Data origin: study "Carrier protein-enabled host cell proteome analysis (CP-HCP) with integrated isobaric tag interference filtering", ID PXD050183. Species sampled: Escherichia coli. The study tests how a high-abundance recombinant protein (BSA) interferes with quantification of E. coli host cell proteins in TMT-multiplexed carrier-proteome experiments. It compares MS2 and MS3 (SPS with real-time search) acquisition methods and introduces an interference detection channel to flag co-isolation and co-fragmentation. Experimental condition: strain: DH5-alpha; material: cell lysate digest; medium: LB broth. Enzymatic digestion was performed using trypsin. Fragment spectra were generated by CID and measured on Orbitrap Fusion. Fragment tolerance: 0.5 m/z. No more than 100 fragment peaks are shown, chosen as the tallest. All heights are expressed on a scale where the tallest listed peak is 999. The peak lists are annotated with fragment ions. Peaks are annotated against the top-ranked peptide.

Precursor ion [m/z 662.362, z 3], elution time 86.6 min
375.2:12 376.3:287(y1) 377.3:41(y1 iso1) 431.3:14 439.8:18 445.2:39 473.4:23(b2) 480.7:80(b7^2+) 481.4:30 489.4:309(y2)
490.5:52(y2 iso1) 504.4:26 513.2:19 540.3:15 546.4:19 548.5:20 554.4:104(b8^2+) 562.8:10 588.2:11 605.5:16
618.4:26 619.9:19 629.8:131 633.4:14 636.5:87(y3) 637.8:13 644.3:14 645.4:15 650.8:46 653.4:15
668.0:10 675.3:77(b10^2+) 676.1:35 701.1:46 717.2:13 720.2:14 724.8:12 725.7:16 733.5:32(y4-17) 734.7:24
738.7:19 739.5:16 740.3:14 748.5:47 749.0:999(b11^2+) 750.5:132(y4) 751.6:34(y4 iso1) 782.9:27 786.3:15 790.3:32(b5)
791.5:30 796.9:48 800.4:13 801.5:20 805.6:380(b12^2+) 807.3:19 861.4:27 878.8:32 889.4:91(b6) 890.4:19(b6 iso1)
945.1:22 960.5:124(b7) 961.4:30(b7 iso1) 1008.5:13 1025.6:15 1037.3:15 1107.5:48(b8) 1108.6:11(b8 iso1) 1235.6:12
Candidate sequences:
- (tmt)-QDDAMVAFQNFIK(tmt) - near certain, 99%
Modified residues: a TMT 6/10/11-plex tag on the N-terminus and a TMT 6/10/11-plex tag on K13
Chemical formula: C84[13C]8H143N19[15N]2O25S
Intensity explained: 73%
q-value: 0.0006
Source protein: Cell division coordinator CpoB (cpoB, P45955)
Measured neutral mass: 1984.064 Da